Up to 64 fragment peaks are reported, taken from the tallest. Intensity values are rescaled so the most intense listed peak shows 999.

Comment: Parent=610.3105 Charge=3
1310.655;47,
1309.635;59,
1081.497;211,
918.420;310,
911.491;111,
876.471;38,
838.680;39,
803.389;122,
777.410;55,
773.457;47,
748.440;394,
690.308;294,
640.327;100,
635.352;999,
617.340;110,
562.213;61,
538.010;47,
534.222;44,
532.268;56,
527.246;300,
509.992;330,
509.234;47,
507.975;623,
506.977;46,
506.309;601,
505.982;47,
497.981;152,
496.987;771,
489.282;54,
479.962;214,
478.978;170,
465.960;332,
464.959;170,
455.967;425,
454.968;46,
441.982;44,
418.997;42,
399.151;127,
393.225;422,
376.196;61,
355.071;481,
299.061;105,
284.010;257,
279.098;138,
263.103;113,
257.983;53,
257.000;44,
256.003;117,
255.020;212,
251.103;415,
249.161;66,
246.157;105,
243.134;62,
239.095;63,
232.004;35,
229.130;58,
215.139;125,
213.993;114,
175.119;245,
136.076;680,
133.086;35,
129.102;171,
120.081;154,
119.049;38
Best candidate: DYIKPDGEYLELFAR
Chance of being right: 0.99
Mods: none
Chemical formula: C85H125N19O26
Calculated monoisotopic mass: 1827.9043 Da
Error: +2.9 ppm
Matched intensity: 45%
Bond coverage: 9 of 14
From protein: N(6)-adenine-specific methyltransferase METTL4 (METTL4, Q8N3J2)
Organism: Homo sapiens
Residues the ladder does not order: D1-Y2, I3-K4, P5-E8
Fragment ions: [(635.352, "y(5)"), (136.076, "imm(Y)"), (506.309, "y(4)"), (393.225, "y(3)"), (251.103, "a(2)"), (748.440, "y(6)"), (918.420, "b(8)"), (175.119, "y(1)"), (1081.497, "b(9)"), (120.081, "imm(F)"), (279.098, "b(2)"), (399.151, "internal PDGE"), (215.139, "internal LE-28"), (911.491, "y(7)"), (246.157, "y(2)"), (243.134, "internal LE"), (376.196, "y(3)-17"), (562.213, "internal PDGEY"), (1309.635, "y(11)"), (229.130, "y(2)-17"), (489.282, "y(4)-17")]

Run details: The sample derives from Homo sapiens. Proteolysis was carried out with trypsin. Fragmentation was carried out by HCD.